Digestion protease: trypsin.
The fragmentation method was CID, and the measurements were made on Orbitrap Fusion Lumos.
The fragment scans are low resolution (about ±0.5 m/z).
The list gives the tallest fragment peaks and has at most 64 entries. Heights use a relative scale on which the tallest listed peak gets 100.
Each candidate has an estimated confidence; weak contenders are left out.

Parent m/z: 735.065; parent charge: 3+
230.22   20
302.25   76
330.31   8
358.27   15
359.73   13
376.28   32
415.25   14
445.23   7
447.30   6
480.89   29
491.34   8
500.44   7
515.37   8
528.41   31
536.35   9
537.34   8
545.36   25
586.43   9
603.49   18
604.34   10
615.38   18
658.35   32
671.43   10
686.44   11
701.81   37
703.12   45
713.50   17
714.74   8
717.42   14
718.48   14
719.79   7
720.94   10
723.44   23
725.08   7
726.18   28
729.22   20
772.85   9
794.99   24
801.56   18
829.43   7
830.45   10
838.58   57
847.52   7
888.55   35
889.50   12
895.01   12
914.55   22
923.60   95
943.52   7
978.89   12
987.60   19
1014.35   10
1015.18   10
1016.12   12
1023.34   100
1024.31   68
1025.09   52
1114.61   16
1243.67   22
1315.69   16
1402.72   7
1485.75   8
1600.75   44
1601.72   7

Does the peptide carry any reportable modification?
Yes. Modification entry: a TMT 6/10/11-plex tag on the N-terminus and a TMT 6/10/11-plex tag on K15.

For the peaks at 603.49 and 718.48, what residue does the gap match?
A gap of 114.99 fits aspartate (D), residue mass 115.03.

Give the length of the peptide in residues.
The peptide is 15 residues long.

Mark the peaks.
376.28 → y1 +K(+229.16)
603.49 → y3 +AR
302.25 → y3^2
718.48 → y4 +D
359.73 → y4^2
847.52 → y5 +E
480.89 → y6^2 +I
545.36 → y7^2 +E
1315.69 → y9 +PE
658.35 → y9^2
1402.72 → y10 +S
701.81 → y10^2
794.99 → y11^2 +W
838.58 → y12^2 +S
895.01 → y13^2 +I
923.60 → y14^2 +G
358.27 → b1 +(+229.16)-Q
415.25 → b2 +G
528.41 → b3 +I
615.38 → b4 +S
801.56 → b5 +W
888.55 → b6 +S
1114.61 → b8 +PE
1243.67 → b9 +E
1485.75 → b11 +IE
1600.75 → b12 +D
515.37 → y2-NH3
586.43 → y3-NH3
943.52 → y6-NH3
536.35 → y7-H2O^2
330.31 → a1
500.44 → a3
914.55 → b14^2 or y14-H2O^2
729.22 → parent-H2O^3
889.50 → b6 isotope
1601.72 → b12 isotope

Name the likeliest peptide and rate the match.
(+229.16)-QGISWSPEEIEDARK(+229.16) (confident, 99%)

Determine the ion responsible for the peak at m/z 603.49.
Identity of m/z 603.49: y3 - the last 3 residues (ARK), charge 1+.